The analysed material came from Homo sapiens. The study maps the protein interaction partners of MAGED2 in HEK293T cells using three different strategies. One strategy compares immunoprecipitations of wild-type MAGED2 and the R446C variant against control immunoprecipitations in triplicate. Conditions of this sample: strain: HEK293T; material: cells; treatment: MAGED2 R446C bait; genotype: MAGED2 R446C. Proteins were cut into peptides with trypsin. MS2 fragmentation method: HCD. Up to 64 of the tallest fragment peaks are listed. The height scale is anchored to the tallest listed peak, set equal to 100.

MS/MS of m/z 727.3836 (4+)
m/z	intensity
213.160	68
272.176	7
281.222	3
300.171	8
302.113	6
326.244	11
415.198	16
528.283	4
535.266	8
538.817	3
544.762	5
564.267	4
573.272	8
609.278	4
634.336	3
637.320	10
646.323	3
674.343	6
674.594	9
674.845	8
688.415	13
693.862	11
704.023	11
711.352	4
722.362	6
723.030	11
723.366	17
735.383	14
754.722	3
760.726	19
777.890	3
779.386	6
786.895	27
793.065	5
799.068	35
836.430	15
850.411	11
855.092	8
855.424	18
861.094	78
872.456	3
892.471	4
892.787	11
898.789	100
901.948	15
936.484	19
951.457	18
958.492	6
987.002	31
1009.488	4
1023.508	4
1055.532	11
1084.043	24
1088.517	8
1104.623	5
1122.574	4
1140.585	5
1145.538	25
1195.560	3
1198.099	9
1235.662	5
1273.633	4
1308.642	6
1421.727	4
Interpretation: VLLWDIGHGLMVGELKGHTDTVC[Carbamidomethyl]SLR
P(correct): 99%
Modifications: carbamidomethylation on C23; Theoretical neutral mass: 2905.4943 Da; Precursor error: +3.8 ppm; Protein match: Transcription initiation factor TFIID subunit 5 (TAF5, Q15542); Position in protein: 693-718; Precursor neutral mass: 2905.505 Da
Matched peaks:
ion	m/z
b2	213.16
int(LW-28)	272.18
int(LW)	300.17
int(WD)	302.11
b3	326.24
int(LWD)	415.20
int(LLWD)	528.28
y4	535.27
y9^2	544.76
y10-18^2	564.27
y10^2	573.27
y5	634.34
y11^2	637.32
y24^4	674.34
y24^4 13C	674.59
y24^4 13C2	674.85
y12^2	693.86
y19^3	704.02
y20^3	723.03
y20^3 13C	723.37
y6	735.38
y21^3	760.73
y14-18^2	777.89
y14^2	786.90
y22^3	799.07
y15^2	836.43
y7	850.41
y23^3	861.09
y24^3	898.79
y16^2	901.95
y25^3	936.48
y8	951.46
y17^2	958.49
y18^2	987.00
y19^2	1055.53
y20^2	1084.04
y9	1088.52
b10	1104.62
y21^2	1140.59
y10	1145.54
y22^2	1198.10
b11	1235.66
y11	1273.63